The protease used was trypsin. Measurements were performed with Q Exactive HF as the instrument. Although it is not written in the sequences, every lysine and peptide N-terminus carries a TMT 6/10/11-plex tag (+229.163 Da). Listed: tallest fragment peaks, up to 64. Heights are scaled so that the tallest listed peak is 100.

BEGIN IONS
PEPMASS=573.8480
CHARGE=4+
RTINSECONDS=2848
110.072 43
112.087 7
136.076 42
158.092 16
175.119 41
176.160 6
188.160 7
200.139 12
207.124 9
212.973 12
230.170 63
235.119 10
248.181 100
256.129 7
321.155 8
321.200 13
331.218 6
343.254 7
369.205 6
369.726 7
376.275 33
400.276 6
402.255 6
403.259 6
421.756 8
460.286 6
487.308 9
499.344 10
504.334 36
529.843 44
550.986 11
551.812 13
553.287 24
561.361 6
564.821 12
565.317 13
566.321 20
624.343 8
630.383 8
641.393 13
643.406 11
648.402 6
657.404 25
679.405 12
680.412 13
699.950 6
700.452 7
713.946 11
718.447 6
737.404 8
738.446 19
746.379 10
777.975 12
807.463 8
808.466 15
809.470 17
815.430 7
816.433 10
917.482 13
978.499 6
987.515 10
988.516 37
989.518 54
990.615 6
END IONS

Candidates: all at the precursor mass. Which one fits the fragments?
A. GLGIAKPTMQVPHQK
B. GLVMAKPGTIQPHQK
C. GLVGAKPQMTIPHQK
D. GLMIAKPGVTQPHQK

GLVMAKPGTIQPHQK (B). Ion types: b and y; matched: 8 for A, 13 for B, 9 for C and 9 for D.

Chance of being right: 99%
Annotation:
ion	m/z
imm. H	110.072
whole tag	230.170
internal PGT	256.129
y3^2	321.200
y4^2	369.726
y1	376.275
b2	400.276
y2-NH3	487.308
b3	499.344
y2	504.334
b6^2	529.843
b4	630.383
y3	641.393
b9-H2O^2	648.402
b9^2	657.404
b10^2	713.946
y4	738.446
b11^2	777.975